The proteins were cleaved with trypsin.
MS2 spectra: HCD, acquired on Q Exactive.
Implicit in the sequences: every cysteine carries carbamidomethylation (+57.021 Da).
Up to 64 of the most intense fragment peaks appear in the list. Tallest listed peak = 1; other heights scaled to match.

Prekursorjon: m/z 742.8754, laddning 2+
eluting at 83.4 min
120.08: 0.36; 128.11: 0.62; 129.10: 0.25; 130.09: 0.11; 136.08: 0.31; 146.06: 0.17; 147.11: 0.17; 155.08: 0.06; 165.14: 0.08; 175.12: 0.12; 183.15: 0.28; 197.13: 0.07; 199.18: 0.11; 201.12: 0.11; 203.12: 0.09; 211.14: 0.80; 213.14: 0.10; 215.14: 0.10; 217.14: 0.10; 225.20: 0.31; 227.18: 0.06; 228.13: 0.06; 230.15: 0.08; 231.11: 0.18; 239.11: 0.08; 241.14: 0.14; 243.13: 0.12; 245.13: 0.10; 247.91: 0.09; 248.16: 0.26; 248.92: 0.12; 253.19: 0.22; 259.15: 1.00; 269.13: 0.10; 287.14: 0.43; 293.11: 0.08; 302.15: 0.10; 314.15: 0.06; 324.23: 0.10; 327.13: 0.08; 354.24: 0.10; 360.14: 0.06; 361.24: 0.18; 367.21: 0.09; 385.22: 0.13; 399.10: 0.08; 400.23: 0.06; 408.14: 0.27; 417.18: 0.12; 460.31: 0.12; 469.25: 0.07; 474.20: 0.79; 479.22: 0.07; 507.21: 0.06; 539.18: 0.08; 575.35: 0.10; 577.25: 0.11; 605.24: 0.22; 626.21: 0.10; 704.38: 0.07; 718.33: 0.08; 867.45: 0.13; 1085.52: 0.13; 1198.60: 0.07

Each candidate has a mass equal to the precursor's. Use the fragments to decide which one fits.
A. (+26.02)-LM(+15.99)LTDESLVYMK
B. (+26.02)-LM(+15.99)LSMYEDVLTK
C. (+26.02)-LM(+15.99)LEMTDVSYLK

The answer is B, (+26.02)-LM(+15.99)LSMYEDVLTK. Ion matches (b and y): 5 for A, 11 for B and 5 for C.

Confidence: fairly confident, 85%
Annotation: 147.11 is y1, 248.16 is y2, 361.24 is y3, 460.31 is y4, 575.35 is y5, 704.38 is y6, 867.45 is y7, 1085.52 is y9, 1198.60 is y10, 287.14 is b2, 400.23 is b3, 129.10 is y1-H2O, 130.09 is y1-NH3, 230.15 is y2-H2O, 269.13 is b2-H2O, 469.25 is b4-H2O, 259.15 is a2, 408.14 is internal YED, 507.21 is internal YEDV, 539.18 is internal MYED, 136.08 is immonium Y